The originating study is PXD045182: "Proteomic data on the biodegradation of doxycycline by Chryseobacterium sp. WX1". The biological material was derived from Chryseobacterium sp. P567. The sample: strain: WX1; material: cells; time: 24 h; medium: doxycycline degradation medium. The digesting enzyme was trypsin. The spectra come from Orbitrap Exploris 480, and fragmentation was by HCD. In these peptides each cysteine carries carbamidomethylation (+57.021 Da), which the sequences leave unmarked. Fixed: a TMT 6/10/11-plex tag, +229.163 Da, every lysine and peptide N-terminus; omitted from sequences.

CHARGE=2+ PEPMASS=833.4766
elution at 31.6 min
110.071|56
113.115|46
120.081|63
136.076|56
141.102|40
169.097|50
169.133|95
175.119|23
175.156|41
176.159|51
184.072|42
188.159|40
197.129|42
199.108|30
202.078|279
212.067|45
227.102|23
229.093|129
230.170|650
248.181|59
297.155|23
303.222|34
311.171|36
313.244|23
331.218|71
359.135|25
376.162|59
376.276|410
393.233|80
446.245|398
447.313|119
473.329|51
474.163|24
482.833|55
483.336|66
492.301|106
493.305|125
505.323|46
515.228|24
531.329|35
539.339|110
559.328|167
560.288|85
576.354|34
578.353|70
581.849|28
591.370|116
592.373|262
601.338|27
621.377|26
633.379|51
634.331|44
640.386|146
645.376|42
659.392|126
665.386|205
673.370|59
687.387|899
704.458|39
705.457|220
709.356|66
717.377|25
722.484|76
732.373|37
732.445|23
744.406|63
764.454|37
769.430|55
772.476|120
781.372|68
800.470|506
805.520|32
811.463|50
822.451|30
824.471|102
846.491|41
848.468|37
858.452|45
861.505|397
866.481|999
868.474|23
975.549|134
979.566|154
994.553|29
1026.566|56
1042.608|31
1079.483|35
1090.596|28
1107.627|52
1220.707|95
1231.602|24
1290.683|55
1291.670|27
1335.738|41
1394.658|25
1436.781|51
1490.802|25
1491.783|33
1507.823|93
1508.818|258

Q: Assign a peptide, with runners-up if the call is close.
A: {"TDLQIPETYK": "secure"}

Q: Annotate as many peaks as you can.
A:
136.076 immonium Y
199.108 int(PE-CO)
227.102 int(PE)
230.170 whole tag
303.222 a1
331.218 b1
376.276 y1
446.245 b2
531.329 a3
539.339 y2
559.328 b3
640.386 y3
659.392 a4
687.387 b4
769.430 y4
772.476 a5
800.470 b5
824.471 precursor-H2O²⁺
848.468 y5-H2O
866.481 y5
979.566 y6
1026.566 b7
1090.596 y7-NH3
1107.627 y7
1220.707 y8
1290.683 b9
1335.738 y9

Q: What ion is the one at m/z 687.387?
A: m/z 687.387 represents b4, namely the first 4 residues (TDLQ), charge 1+.

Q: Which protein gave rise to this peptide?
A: TolC family protein (EU348_18555, A0A411DRT3, Chryseobacterium indologenes), residues 31 to 40.

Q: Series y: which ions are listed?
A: y1, y2, y3, y4, y5, y6, y7, y8 and y9.